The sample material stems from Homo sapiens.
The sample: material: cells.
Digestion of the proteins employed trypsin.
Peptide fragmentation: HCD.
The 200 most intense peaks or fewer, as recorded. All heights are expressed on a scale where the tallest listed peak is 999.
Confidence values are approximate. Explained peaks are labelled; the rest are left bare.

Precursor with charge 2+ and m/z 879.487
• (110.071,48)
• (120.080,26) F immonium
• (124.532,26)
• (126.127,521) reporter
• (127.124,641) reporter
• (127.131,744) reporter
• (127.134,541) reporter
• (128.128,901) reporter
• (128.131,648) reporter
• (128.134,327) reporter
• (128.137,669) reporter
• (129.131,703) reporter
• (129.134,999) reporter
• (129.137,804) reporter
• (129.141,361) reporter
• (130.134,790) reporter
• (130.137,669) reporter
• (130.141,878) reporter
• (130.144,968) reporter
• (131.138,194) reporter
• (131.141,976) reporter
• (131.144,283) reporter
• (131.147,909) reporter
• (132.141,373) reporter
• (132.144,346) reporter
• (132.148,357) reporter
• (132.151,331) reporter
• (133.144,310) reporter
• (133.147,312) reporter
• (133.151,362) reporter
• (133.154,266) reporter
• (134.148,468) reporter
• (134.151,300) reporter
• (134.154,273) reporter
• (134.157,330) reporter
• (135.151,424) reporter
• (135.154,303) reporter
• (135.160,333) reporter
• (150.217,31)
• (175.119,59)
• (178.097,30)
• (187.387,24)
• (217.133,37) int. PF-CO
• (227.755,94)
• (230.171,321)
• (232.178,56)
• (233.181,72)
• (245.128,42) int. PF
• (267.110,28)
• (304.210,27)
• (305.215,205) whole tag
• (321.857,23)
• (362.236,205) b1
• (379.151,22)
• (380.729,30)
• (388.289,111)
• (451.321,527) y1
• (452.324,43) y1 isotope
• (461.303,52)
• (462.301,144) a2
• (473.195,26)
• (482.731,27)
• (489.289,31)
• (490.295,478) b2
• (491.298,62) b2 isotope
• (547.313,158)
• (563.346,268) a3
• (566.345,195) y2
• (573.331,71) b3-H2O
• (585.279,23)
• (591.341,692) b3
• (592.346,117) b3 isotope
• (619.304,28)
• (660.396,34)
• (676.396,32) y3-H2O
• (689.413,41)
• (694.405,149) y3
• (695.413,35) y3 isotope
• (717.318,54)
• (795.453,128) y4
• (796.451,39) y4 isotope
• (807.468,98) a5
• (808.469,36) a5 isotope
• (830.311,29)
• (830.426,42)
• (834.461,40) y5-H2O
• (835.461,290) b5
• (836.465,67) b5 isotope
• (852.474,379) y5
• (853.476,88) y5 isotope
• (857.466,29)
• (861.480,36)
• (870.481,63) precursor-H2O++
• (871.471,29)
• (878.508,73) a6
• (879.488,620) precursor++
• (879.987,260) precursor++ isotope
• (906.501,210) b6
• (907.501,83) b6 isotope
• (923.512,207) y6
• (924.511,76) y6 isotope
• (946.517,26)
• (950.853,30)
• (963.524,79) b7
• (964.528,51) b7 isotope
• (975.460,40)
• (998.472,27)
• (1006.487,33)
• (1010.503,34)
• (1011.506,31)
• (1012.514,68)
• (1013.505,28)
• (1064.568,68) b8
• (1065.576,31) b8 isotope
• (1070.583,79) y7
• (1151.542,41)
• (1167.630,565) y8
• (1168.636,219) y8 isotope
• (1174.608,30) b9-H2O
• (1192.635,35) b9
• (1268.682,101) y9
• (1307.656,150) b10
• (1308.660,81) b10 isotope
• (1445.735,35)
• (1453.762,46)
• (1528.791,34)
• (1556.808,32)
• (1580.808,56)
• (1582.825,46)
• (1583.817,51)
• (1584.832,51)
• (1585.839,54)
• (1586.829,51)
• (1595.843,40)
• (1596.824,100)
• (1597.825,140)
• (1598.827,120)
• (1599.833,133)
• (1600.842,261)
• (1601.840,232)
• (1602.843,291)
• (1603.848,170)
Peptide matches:
1. [TMTpro]-GQTPFAGTQDK[TMTpro] (99%)
Mods: a TMTpro tag on the N-terminus and a TMTpro tag on K11
Calculated mass: 1756.9605 Da
Cleavages seen: 10 of 10
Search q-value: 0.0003
Protein match: Histone-lysine N-methyltransferase 2D (KMT2D, O14686)
Protein positions: 2735-2745
Organism: Homo sapiens
Measured neutral mass: 1756.959 Da